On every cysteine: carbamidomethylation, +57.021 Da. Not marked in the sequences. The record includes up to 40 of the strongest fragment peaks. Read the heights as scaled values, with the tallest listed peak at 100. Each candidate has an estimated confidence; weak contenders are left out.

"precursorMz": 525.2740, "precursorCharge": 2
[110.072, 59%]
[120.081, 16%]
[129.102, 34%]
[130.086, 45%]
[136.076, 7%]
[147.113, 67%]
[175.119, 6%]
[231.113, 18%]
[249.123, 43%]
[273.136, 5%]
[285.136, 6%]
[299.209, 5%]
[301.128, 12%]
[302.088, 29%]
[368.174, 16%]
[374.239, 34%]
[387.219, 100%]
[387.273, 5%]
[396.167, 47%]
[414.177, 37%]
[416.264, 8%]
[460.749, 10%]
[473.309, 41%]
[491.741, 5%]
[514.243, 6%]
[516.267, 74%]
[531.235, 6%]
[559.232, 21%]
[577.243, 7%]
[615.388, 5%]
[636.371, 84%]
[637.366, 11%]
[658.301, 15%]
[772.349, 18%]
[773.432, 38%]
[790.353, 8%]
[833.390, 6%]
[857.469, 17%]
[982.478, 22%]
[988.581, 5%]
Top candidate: EFHYVGGIK (confident)
Modified residues: none | Calculated mass: 1048.5342 Da | Bonds covered: 7 of 8 | Protein match: DNA gyrase subunit B (gyrB, A0A3S6QLJ1) | Residues: 230-238
Assignments: 110.072 (imm(H)) | 120.081 (imm(F)) | 129.102 (y(1)-H2O) | 130.086 (y(1)-NH3) | 136.076 (imm(Y)) | 147.113 (y(1)) | 249.123 (a(2)) | 273.136 (int HY-CO) | 285.136 (int FH) | 299.209 (y(3)-H2O) | 301.128 (int HY) | 374.239 (y(4)) | 387.219 (y(7)^2) | 396.167 (b(3)-H2O) | 414.177 (b(3)) | 460.749 (y(8)^2) | 473.309 (y(5)) | 516.267 (prec-H2O^2) | 559.232 (b(4)-H2O) | 577.243 (b(4)) | 636.371 (y(6)) | 658.301 (b(5)-H2O) | 772.349 (b(7)-H2O) | 773.432 (y(7)) | 790.353 (b(7))

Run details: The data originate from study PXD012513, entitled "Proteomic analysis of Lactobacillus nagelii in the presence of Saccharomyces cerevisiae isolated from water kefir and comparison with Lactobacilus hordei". Sample conditions: organism: Liquorilactobacillus hordei; strain: TMW 1.1822; material: whole culture cells; treatment: none (single culture); time: 10 hour; medium: water kefir medium. For digestion, trypsin was used. Instrument and fragmentation method: Q Exactive HF, HCD.